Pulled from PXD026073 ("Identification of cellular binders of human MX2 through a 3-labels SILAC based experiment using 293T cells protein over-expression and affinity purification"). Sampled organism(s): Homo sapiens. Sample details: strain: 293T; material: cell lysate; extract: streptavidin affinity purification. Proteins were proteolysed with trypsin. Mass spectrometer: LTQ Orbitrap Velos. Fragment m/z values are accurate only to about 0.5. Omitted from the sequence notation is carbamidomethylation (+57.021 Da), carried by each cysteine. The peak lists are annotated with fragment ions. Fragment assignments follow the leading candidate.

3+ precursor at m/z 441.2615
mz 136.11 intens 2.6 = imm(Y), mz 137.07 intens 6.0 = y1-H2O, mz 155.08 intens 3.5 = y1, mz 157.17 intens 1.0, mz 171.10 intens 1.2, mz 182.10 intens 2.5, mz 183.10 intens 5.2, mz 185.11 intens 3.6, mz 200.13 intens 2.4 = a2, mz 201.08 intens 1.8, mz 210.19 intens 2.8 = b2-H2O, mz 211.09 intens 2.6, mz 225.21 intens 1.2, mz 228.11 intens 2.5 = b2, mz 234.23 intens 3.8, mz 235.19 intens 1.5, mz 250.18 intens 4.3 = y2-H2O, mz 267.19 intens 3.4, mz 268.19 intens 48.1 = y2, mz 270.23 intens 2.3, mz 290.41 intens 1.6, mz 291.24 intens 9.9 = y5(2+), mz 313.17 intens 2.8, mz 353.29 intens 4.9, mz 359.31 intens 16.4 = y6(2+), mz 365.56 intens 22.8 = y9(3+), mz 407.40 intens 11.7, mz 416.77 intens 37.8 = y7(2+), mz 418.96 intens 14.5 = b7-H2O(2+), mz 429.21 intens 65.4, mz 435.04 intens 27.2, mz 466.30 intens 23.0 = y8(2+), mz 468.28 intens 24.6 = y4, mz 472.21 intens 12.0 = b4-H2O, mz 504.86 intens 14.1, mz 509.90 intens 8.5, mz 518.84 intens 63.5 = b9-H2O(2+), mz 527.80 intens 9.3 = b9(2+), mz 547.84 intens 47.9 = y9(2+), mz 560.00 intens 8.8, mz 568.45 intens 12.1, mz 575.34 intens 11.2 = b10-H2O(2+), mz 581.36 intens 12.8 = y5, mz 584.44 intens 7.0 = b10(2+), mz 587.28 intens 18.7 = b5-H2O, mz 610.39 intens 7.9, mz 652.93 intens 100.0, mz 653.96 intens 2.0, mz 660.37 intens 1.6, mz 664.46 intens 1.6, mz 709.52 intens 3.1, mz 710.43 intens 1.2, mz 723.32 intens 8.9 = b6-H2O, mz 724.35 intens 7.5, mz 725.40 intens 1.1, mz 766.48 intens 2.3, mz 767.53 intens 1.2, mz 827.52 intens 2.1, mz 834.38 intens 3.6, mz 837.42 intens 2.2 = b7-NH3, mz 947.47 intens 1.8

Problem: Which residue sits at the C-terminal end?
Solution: K, that is, lysine.

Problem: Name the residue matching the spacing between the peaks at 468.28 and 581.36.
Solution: They sit 113.08 apart, and that matches leucine or isoleucine (L/I) (residue mass 113.08).

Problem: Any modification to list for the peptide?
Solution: Yes. Modification(s): a heavy SILAC label on K6 and a heavy SILAC label on K11.

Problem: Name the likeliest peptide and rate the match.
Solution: {"QVYVDK[Label:13C(6)15N(2)]LAELK[Label:13C(6)15N(2)]": 0.99}

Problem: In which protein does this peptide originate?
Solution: Heat shock 70 kDa protein 4 (HSPA4, P34932), residues 669 to 679.

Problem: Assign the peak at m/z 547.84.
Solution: Peak at m/z 547.84, assigned y9(2+): the last 9 residues (YVDKLAELK), charge 2+.

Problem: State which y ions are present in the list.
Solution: y1, y2, y4, y5, y6, y7, y8 and y9.

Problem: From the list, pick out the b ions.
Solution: b2, b9 and b10.